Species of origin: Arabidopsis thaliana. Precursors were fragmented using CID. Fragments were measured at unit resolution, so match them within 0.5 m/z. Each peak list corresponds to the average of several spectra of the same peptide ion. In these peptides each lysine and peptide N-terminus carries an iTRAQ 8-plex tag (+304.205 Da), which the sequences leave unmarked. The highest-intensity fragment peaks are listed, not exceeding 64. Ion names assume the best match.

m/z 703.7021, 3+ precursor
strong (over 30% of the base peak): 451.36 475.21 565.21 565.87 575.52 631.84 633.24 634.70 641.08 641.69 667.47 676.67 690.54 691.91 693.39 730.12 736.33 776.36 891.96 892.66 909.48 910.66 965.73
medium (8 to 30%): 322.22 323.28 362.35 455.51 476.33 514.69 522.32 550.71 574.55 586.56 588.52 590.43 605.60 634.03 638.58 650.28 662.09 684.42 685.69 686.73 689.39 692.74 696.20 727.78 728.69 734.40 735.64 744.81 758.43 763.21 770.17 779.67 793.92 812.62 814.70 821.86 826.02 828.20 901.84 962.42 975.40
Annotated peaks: 574.55 [b8++], 586.56 [b3+], 590.43 [y4+], 631.84 [b9++], 667.47 [b10++], 696.20 [b11++], 776.36 [y6+], 812.62 [b5+], 910.66 [b14++], 962.42 [y8+]
Suggested sequence: PAILLYTADAGENWDR (confidence 90%)
Mods: only the fixed ones
Elemental formula: C88[13C]7H145N24[15N]O29
Monoisotopic mass: 2108.0845 Da
Backbone bonds with an ion: 8 of 15
Protein: Photosystem II stability/assembly factor HCF136, chloroplastic (HCF136, O82660)
Protein positions: 163-178
Residues whose order the peaks leave open: P1-I3, Y6-A8, N13-W14, D15-R16